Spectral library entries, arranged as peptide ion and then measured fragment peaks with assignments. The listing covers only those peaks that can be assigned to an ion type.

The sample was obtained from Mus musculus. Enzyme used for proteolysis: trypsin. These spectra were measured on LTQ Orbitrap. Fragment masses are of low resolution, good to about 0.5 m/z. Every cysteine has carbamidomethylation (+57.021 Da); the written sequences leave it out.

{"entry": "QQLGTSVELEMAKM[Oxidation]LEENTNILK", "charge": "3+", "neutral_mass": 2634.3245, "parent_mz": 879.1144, "mz_values": [674.87, 702.43, 710.48, 787.86, 831.44, 832.51, 840.40, 897.02, 960.57, 961.80, 1067.52, 1073.55, 1105.29, 1133.46, 1190.43, 1220.60, 1221.65], "intensity_values": [13, 18, 18, 43, 46, 14, 15, 25, 27, 67, 24, 20, 43, 28, 100, 14, 13], "label": ["y11++", "y6", "y12++", "y21-H2O+++", "y7", "y7 isotope", "y14++", "y15++", "y8", "y16++", "b10-H2O", "y9", "y19++", "y20++", "y21++", "y10", "y10 isotope"]}
Reliability: 99%